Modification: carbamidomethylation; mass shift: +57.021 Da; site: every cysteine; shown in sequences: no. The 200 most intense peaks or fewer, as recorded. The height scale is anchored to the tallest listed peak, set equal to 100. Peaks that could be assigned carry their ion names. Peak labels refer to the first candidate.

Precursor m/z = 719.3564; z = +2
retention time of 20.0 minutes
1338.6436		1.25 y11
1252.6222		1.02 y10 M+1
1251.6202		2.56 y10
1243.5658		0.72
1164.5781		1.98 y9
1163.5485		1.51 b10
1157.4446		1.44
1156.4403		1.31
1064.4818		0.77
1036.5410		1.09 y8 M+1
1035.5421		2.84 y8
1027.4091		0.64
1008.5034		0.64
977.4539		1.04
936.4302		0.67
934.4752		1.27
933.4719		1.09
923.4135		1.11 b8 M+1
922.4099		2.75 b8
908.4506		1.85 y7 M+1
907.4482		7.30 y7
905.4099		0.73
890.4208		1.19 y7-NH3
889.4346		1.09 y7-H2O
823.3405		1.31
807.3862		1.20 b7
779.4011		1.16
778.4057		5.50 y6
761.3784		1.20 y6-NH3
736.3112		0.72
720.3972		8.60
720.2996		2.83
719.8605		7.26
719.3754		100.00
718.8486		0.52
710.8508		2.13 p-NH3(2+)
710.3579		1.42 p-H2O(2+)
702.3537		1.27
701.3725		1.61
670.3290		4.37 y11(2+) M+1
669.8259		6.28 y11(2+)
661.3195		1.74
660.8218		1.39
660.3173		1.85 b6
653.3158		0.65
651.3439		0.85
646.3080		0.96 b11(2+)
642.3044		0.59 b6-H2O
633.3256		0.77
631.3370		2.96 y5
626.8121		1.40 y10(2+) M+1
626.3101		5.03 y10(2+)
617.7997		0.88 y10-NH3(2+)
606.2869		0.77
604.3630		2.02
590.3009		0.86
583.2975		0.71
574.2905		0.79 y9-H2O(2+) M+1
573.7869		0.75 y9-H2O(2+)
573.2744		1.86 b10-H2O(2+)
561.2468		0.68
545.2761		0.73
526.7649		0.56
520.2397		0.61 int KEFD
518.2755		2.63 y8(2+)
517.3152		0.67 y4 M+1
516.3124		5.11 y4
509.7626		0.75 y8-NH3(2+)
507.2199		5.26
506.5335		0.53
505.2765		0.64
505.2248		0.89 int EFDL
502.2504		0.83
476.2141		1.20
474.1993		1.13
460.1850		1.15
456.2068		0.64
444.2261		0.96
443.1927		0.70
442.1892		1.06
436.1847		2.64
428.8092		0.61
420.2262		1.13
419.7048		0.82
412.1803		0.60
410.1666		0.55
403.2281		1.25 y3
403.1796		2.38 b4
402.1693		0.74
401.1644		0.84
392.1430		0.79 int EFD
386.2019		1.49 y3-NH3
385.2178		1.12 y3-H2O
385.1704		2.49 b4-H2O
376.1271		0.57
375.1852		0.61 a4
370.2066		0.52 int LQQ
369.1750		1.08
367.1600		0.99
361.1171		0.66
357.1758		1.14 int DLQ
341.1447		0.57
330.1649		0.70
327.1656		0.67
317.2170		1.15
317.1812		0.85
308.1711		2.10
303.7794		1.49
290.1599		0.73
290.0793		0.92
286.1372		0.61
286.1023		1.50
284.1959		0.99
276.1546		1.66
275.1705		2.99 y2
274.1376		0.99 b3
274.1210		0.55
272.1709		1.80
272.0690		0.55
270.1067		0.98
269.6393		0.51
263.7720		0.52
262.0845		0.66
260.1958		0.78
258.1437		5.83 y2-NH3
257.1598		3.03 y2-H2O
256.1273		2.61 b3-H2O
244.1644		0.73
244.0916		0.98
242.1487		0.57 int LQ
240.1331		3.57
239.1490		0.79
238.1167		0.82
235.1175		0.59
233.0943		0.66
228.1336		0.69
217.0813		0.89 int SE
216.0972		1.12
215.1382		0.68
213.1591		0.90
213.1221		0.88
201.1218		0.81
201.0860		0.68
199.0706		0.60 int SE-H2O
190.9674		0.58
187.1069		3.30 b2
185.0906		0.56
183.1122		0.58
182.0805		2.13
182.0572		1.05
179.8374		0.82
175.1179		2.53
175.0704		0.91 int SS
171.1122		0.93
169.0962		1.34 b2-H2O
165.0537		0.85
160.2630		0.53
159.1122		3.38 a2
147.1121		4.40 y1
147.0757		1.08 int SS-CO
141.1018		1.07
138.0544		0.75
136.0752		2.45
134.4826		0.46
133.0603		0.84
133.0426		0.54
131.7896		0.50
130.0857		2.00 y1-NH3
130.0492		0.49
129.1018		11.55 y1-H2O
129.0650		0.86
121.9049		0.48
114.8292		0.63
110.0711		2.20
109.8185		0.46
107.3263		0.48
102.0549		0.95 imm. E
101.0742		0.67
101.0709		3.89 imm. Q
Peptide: VSSEKEFDLQQK
Probability correct: 0.90
Next best: n/a
Chemical formula: C62H100N16O23; Theoretical neutral mass: 1436.7147 Da; Bond coverage: 11 of 11; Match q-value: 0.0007; Observed mass: 1436.698 Da; Order not fixed by the main ion series: none

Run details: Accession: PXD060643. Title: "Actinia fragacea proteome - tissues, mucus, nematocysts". Sample organism: Actinia fragacea. Sample details: extract: SDT buffer protein extract, trypsin digest. enzyme=trypsin. Setup: Q Exactive HF, HCD.